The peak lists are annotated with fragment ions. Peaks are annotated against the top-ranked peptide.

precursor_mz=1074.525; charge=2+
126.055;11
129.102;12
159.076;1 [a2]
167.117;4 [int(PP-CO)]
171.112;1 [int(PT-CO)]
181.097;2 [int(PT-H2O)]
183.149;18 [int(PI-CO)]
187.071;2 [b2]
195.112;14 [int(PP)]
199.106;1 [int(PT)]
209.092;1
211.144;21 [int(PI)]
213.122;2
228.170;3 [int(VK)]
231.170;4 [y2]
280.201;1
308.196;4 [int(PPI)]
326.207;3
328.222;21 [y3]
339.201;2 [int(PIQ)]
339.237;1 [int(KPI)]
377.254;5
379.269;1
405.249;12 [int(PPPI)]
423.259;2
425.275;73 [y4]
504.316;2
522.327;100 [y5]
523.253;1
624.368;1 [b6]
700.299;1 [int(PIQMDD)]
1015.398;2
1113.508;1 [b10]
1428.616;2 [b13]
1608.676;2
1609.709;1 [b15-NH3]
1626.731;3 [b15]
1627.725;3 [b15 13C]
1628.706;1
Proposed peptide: GEVKPIQMDDGEEPTPPPIV - 0.90
Modified residues: none
Chemical formula: C94H150N22O33S
Monoisotopic mass: 2147.0456 Da
Bonds covered: 8 of 19
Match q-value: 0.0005
Residues whose order the peaks leave open: G1-E2, V3-I6, Q7-D10, G11-E13, P14-T15, I19-V20

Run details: Proteolysis: trypsin. Recorded with HCD fragmentation (instrument: Q Exactive).